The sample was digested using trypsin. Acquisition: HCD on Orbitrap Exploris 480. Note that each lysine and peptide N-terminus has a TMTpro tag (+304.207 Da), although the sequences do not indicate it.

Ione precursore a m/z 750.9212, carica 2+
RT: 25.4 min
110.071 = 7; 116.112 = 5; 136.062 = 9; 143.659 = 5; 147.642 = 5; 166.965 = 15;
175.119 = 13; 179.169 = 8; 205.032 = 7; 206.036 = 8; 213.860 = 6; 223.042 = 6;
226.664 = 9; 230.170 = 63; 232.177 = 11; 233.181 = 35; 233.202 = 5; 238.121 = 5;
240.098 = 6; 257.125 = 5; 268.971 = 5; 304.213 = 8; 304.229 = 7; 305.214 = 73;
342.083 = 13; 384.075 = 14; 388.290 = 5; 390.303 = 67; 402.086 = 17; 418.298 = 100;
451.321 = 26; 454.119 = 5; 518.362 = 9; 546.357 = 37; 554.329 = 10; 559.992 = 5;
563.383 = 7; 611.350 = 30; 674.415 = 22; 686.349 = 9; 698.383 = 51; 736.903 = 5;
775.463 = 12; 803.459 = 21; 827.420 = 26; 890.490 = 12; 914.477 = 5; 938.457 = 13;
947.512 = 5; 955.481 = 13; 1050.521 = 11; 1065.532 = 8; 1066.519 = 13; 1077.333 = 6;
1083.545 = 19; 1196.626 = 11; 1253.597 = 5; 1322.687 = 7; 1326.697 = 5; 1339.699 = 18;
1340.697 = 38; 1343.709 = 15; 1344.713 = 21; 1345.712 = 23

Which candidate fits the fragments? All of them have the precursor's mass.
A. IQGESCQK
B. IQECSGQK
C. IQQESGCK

IQQESGCK, listed as C. Match counts for b and y ions: 6 for A, 6 for B and 14 for C.

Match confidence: confident
Ions assigned: QQ internal 257.125; whole tag 305.214; a(1) 390.303; b(1) 418.298; y(1) 451.321; a(2) 518.362; b(2) 546.357; y(2) 554.329; y(3) 611.350; b(3) 674.415; y(4) 698.383; a(4) 775.463; b(4) 803.459; y(5) 827.420; b(5) 890.490; y(6)-NH3 938.457; b(6) 947.512; y(6) 955.481; b(7) 1050.521; y(7)-H2O 1065.532; y(7)-NH3 1066.519; y(7) 1083.545